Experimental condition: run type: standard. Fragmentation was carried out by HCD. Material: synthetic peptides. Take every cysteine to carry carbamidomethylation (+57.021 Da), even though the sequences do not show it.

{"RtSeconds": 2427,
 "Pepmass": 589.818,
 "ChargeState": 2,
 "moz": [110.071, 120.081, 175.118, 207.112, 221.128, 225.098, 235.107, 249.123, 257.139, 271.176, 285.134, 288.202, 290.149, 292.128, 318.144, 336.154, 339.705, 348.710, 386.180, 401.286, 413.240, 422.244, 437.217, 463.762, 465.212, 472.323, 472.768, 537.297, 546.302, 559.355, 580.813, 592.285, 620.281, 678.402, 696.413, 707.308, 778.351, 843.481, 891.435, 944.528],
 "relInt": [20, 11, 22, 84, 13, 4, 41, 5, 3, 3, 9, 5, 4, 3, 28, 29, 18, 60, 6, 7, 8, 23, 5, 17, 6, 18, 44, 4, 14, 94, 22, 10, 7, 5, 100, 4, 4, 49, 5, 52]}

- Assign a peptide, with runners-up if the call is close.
  SFTFHSALIR
Assignment confidence: 0.99

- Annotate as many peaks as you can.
  y1 175.118, y2 288.202, y3 401.286, y4 472.323, y5 559.355, y6 696.413, y6(2+) 348.710, y7 843.481, y7(2+) 422.244, y8 944.528, y8(2+) 472.768, y9(2+) 546.302, b2 235.107, b3 336.154, b5 620.281, b6 707.308, b7 778.351, b8 891.435, y2-NH3 271.176, y6-H2O 678.402, y6-H2O(2+) 339.705, y7-H2O(2+) 413.240, y8-H2O(2+) 463.762, y9-H2O(2+) 537.297, b3-H2O 318.144, b4-H2O 465.212, b8-H2O(2+) 437.217, a2 207.112, a5 592.285, prec-H2O(2+) 580.813, internal FT-CO 221.128, internal HS 225.098, internal FT 249.123, internal FH-CO 257.139, internal FH 285.134, internal TFH 386.180, imm H 110.071, imm F 120.081

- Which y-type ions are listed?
  y1, y2, y3, y4, y5, y6, y7, y8 and y9.

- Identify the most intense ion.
  You are looking at y6 at m/z 696.413, which corresponds to the last 6 residues (HSALIR), charge 1+.